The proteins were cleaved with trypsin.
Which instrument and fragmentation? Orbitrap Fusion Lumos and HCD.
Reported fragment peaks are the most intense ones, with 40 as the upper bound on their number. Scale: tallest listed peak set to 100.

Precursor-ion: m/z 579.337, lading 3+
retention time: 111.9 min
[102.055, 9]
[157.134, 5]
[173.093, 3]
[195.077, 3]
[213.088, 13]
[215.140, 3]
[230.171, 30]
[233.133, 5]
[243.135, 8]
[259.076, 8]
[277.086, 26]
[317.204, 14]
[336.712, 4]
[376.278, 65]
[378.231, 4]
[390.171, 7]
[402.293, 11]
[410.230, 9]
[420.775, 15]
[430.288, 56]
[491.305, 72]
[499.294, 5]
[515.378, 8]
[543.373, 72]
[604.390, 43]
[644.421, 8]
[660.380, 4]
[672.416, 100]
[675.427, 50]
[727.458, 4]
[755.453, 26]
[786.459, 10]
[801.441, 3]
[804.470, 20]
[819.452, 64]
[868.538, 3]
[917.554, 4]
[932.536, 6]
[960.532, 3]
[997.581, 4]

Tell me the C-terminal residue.
That is lysine (K).

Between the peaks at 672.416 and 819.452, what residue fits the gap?
Gap: 147.036 | Match: methionine (M) with oxidation | Residue mass: 147.035

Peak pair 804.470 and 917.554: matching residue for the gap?
The gap is 113.084, which matches leucine or isoleucine (L/I), residue mass 113.084.

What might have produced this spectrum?
1. [TMT6plex]-SIIEM[Oxidation]IEALDK[TMT6plex] [0.99]

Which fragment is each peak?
[(672.416, "b4"), (491.305, "y2"), (543.373, "b3"), (376.278, "y1"), (819.452, "b5"), (430.288, "b2"), (675.427, "y4"), (604.390, "y3"), (230.171, "whole tag"), (277.086, "int(EM[Oxidation])"), (755.453, "b5-CH4SO"), (804.470, "y5"), (317.204, "b1"), (402.293, "a2"), (786.459, "y5-H2O"), (102.055, "immonium E"), (515.378, "a3"), (243.135, "int(IE)"), (259.076, "int(EM[Oxidation]-H2O)"), (644.421, "a4"), (390.171, "int(IEM[Oxidation])"), (932.536, "b6"), (917.554, "y6"), (997.581, "b7-CH4SO"), (801.441, "b5-H2O"), (215.140, "int(IE-CO)"), (868.538, "b6-CH4SO")]

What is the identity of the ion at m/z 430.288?
m/z: 430.288 | Ion: b2 | Description: the first 2 residues (SI), charge 1+

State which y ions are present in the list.
y1, y2, y3, y4, y5 and y6.